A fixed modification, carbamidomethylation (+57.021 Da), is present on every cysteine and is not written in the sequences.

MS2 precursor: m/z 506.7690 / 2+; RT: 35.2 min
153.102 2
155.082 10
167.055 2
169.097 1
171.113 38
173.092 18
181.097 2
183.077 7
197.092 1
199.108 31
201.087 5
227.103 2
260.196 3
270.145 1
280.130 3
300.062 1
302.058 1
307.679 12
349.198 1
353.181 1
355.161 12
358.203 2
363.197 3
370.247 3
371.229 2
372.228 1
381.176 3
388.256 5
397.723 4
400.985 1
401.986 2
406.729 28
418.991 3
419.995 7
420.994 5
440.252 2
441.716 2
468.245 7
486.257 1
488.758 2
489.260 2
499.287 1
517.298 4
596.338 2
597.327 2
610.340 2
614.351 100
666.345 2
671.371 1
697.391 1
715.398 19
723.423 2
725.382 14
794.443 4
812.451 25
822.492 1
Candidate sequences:
1. EAPTPEQLK (0.99)
Monoisotopic mass: 1011.5237 Da
Mass error: -0.2 ppm
Bonds covered: 6 of 8
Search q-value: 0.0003
Taxon: Aquifex aeolicus
Peak labels:
mz,ion
169.10,internal AP
171.11,internal PT-CO
173.09,a2
181.10,internal PT-H2O
183.08,b2-H2O
199.11,internal PT
201.09,b2
227.10,internal PE
260.20,y2
270.15,a3
280.13,b3-H2O
307.68,y5(2+)
349.20,y6-H2O(2+)
355.16,internal PEQ
358.20,y6(2+)
370.25,y3-H2O
371.23,y3-NH3
381.18,b4-H2O
388.26,y3
397.72,y7-H2O(2+)
406.73,y7(2+)
468.25,internal PEQL
499.29,y4-H2O
517.30,y4
596.34,y5-H2O
597.33,y5-NH3
614.35,y5
666.35,internal PTPEQL
697.39,y6-H2O
715.40,y6
794.44,y7-H2O
812.45,y7

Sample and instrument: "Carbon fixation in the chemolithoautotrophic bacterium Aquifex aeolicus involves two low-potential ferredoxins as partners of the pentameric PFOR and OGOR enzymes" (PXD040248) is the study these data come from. Source organism: Aquifex aeolicus. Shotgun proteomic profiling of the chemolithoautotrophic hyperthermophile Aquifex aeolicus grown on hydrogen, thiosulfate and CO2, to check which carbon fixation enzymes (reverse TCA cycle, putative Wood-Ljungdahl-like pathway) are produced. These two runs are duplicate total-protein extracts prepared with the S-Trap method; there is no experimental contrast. The sample: strain: VF5; material: cells; medium: SME mineral medium with thiosulfate under H2/CO2; time: late exponential phase; extract: total protein extract (5% SDS), S-Trap digestion. Digestion: trypsin. Acquired on Q Exactive with HCD.